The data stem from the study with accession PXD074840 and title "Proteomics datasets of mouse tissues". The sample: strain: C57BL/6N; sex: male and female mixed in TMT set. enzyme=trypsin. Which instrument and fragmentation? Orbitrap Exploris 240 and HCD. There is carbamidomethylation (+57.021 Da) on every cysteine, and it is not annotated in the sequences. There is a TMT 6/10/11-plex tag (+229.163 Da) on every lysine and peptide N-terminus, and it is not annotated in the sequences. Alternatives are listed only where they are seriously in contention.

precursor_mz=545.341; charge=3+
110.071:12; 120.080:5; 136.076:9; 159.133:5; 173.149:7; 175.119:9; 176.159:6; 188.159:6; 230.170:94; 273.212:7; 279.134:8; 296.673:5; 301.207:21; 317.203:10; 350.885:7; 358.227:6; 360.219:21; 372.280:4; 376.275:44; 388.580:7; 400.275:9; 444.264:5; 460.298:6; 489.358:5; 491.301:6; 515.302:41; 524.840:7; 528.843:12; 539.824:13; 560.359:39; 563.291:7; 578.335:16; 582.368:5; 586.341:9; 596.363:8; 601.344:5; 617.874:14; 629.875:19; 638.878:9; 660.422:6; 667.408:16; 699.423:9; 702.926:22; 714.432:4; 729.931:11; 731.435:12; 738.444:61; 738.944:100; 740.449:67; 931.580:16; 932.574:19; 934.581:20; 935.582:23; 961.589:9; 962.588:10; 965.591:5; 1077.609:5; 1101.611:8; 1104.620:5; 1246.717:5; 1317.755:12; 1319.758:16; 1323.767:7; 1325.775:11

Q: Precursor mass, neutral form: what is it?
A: 1633.001 Da [(m/z − 1.00728) × 3].

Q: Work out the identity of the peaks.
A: 376.275 -> y1, 491.301 -> y2, 578.335 -> y3, 524.840 -> y5++, 560.359 -> y6++, 617.874 -> y7++, 667.408 -> y8++, 301.207 -> b1, 400.275 -> b2, 515.302 -> b3, 586.341 -> b4, 699.423 -> b5, 528.843 -> b6++, 629.875 -> b8++, 273.212 -> a1, 372.280 -> a2, 230.170 -> whole tag

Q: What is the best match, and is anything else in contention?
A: AVDALKSDK (prob. 99%)